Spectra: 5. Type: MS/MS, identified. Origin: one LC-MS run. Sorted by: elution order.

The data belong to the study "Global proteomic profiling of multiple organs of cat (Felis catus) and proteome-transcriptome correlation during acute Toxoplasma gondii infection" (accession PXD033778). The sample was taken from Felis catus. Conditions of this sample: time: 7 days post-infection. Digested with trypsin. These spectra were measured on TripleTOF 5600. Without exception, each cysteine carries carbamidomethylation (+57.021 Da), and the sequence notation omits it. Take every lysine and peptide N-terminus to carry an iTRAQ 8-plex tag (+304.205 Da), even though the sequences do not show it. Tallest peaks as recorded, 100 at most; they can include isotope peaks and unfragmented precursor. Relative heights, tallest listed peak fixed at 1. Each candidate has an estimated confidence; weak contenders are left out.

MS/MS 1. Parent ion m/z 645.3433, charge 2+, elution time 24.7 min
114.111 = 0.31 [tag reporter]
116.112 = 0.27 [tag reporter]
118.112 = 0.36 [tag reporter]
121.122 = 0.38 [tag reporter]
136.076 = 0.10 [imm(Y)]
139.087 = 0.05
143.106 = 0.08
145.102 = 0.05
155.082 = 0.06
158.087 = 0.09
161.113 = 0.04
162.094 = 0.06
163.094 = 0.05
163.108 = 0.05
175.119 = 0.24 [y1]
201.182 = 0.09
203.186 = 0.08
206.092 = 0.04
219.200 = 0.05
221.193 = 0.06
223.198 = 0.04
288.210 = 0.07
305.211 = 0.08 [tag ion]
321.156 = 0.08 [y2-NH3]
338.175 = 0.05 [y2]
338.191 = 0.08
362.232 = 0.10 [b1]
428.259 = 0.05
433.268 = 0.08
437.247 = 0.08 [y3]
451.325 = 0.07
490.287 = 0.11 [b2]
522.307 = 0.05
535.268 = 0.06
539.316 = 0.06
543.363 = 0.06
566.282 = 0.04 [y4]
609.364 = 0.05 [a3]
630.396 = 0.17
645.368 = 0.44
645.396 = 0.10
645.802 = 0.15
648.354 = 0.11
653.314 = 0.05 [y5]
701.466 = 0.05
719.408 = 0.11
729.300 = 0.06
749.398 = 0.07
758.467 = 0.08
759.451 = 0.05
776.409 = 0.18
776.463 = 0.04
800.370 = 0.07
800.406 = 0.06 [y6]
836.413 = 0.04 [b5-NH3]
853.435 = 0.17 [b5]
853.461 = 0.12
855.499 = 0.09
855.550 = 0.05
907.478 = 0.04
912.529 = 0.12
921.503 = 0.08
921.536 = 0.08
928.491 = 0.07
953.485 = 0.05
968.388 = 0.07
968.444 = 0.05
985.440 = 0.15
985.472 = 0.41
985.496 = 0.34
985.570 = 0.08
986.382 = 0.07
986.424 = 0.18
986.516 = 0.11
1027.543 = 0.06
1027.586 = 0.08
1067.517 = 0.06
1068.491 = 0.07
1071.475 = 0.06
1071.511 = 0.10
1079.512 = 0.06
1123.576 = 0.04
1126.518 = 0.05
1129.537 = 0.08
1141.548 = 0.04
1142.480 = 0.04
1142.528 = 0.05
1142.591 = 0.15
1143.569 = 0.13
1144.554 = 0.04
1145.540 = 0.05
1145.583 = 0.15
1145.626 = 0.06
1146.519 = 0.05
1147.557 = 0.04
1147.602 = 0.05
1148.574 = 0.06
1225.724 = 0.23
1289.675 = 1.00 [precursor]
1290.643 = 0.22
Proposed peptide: GQFSEVYR, probable
Modifications: only the fixed ones
Formula: C51[13C]7H88N15[15N]O17

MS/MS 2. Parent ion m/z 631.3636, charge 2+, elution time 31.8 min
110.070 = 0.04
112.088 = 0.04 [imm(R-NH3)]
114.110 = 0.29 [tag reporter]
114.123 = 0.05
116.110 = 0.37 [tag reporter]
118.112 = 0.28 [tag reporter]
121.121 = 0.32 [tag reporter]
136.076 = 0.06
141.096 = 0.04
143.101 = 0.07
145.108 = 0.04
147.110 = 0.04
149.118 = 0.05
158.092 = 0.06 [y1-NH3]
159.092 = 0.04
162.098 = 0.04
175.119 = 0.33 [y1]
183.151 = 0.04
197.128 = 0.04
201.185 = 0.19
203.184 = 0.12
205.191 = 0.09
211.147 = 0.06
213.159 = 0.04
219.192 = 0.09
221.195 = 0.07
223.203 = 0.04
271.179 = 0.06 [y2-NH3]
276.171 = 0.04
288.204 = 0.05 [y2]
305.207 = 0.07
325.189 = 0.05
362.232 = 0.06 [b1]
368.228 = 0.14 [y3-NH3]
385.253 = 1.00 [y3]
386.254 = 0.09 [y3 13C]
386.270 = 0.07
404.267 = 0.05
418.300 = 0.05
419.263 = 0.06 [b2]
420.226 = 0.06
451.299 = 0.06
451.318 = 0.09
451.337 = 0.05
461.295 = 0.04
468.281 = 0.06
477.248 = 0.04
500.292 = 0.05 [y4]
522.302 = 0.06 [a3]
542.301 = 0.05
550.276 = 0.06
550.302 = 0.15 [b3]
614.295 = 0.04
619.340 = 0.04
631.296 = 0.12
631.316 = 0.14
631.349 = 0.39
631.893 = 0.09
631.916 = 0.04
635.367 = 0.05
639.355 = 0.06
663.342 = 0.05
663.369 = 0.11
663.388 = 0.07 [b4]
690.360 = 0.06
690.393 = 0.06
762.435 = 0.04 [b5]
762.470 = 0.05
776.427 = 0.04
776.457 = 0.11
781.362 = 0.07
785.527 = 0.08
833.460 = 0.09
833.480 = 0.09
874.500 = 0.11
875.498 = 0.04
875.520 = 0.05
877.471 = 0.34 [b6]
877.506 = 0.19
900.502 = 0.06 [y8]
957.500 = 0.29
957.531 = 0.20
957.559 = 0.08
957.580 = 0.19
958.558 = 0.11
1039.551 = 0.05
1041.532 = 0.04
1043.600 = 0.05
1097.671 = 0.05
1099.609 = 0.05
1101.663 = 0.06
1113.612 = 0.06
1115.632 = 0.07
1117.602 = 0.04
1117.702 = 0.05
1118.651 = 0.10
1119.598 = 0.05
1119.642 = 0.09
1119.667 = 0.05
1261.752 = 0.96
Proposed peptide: GGMIVDPLR, confident
Modifications: only the fixed ones
Formula: C48[13C]7H96N15[15N]O15S

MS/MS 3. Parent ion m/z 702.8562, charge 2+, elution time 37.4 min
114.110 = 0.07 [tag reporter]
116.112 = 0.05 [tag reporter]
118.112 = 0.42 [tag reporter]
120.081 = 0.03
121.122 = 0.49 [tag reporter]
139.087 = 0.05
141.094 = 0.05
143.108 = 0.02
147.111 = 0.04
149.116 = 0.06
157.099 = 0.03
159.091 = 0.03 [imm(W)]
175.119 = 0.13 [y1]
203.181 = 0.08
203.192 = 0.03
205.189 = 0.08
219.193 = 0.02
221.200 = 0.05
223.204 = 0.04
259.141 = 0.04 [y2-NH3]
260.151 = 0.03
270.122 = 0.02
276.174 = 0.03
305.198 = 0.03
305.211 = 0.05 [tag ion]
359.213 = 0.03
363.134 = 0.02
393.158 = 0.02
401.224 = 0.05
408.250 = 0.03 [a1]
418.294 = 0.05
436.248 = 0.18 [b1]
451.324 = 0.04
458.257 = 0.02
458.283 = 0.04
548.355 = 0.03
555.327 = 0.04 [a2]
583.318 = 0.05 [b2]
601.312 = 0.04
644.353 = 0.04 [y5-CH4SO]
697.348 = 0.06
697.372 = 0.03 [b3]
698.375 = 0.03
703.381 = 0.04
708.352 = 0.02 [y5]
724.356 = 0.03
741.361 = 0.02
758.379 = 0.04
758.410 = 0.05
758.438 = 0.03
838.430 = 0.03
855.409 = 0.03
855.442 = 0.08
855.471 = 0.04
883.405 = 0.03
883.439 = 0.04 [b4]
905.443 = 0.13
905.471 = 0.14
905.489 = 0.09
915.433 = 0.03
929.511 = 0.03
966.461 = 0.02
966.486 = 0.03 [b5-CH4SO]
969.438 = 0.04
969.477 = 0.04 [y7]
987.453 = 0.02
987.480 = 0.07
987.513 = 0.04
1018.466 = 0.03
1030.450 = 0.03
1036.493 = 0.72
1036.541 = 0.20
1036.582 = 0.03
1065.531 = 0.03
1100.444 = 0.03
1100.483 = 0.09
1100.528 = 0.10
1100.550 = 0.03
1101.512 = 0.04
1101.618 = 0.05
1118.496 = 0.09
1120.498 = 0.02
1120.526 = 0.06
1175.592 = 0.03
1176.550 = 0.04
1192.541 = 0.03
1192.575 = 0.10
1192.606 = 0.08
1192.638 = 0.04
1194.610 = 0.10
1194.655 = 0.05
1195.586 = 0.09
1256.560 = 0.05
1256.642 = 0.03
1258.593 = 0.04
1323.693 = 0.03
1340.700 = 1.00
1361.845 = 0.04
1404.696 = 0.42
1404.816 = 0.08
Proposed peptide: MFNWM[+15.9949]VTR, probable
Modifications: oxidation on M5
Formula: C56[13C]7H97N16[15N]O15S2

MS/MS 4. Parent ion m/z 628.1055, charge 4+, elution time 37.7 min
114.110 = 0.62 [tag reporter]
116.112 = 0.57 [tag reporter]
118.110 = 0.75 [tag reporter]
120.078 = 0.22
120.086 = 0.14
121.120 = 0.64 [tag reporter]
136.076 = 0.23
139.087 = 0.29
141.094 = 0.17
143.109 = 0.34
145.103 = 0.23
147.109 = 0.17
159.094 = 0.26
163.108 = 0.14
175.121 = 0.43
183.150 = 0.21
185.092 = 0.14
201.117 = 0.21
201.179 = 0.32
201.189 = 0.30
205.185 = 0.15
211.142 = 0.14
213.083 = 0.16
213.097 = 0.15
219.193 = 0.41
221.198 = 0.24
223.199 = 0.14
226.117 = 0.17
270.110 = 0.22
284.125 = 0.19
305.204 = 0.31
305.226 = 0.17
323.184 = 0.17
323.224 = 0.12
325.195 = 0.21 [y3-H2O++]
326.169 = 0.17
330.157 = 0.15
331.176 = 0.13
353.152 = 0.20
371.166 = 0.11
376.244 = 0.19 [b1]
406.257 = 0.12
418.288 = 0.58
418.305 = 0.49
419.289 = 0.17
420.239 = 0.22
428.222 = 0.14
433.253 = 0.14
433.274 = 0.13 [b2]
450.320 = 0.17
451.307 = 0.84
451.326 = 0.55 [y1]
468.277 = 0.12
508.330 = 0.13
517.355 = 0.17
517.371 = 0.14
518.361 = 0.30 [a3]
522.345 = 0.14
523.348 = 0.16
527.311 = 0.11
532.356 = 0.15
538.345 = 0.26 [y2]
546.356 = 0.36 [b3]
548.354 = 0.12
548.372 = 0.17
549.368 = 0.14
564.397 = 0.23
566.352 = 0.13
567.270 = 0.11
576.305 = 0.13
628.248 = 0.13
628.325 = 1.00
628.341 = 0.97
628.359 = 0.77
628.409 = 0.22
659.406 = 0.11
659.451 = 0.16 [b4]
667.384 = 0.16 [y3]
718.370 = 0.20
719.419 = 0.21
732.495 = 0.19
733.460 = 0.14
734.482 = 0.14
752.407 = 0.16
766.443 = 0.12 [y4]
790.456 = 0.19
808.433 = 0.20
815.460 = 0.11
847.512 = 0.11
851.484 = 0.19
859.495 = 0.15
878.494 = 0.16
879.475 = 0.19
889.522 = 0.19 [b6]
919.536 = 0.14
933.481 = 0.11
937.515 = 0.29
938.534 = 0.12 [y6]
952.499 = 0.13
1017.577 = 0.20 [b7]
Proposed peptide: AGLLTEQAPGDTLTAVESK, probable
Modifications: only the fixed ones
Formula: C95[13C]14H185N27[15N]2O37

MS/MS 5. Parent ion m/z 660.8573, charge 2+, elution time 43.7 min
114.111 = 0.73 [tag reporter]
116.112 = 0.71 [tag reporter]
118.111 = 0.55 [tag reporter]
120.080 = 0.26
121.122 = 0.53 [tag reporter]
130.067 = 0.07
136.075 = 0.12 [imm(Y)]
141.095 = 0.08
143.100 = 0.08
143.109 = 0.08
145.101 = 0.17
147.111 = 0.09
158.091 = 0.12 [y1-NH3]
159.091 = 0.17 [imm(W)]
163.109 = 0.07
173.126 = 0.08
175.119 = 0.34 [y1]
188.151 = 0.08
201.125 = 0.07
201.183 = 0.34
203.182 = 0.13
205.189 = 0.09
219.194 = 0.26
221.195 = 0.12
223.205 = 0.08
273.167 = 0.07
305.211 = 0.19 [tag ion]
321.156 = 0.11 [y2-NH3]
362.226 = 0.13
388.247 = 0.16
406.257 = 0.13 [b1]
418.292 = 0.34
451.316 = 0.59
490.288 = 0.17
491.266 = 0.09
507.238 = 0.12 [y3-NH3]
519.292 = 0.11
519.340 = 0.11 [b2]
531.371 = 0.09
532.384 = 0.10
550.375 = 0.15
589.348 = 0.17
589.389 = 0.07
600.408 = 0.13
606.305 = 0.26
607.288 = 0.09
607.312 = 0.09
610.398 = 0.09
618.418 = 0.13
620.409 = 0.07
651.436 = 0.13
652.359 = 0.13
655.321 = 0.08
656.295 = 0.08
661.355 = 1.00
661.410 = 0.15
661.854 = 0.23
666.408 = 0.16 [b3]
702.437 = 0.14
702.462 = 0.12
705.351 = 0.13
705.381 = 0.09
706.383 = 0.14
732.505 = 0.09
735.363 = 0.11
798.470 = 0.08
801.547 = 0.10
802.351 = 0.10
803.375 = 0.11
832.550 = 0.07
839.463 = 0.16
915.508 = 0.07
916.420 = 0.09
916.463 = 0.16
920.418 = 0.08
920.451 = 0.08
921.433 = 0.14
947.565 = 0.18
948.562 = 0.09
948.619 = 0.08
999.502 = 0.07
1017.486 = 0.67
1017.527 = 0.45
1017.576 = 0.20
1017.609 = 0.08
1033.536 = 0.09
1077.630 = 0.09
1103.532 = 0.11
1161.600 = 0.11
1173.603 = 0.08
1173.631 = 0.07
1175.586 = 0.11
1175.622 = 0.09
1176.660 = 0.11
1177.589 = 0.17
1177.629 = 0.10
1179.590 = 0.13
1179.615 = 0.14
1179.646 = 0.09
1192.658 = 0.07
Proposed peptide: TIFMWYR, probable
Modifications: only the fixed ones
Formula: C57[13C]7H93N14[15N]O13S